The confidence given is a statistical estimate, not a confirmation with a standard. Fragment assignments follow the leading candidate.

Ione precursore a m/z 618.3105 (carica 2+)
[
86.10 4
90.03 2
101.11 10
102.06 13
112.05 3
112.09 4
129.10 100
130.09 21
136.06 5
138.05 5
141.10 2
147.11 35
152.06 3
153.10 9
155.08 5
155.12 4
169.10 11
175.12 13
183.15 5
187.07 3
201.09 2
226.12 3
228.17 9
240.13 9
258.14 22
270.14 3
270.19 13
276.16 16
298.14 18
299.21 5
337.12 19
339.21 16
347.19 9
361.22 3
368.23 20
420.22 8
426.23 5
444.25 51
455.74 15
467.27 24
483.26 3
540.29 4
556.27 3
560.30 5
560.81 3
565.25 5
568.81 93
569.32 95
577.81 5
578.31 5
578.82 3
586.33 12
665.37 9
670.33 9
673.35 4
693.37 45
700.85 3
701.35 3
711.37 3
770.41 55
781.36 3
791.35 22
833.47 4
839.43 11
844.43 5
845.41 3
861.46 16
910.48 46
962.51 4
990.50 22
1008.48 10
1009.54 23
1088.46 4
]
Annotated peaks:
y1 +R: 175.12
y3 +SV: 361.22
y5 +PQ: 586.33
y6 +S: 673.35
y7 +P: 770.41
b2 +KV: 228.17
b3 +A: 299.21
y8-H3PO4: 839.43
y8-H3PO4(2+): 420.22
y9-H3PO4: 910.48
y9-H3PO4(2+): 455.74
y10-H3PO4: 1009.54
b4-H3PO4: 368.23
a1: 101.11
p-H3PO4(2+): 569.32
imm(R-NH3): 112.09
Assignment: KVAS[+79.9663]PSPQSVR 99%
PTMs: phosphorylation on S4; Theoretical neutral mass: 1234.6071 Da; Explained intensity: 31%; Protein match: Serine/arginine repetitive matrix protein 1 (SRRM1, F7FWH8); Species: Macaca mulatta; Observed mass: 1234.606 Da

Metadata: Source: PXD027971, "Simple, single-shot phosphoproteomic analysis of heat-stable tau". Species listed for the study: Macaca mulatta and Rattus norvegicus. Heat-stable (boiled, high salt, beta-mercaptoethanol) brain lysate; DTT or TCEP reduction, iodoacetamide alkylation, trypsin digestion, C18 desalting; total or TiO2-enriched phosphopeptides; nanoAcquity C18 140 min gradient, Q Exactive Plus, top-20 DDA HCD. Recorded for this sample: material: dorsolateral prefrontal cortex; time: 15.5 years of age; age group: young; extract: heat-stable fraction, TiO2 phosphopeptide enrichment. Digest: trypsin.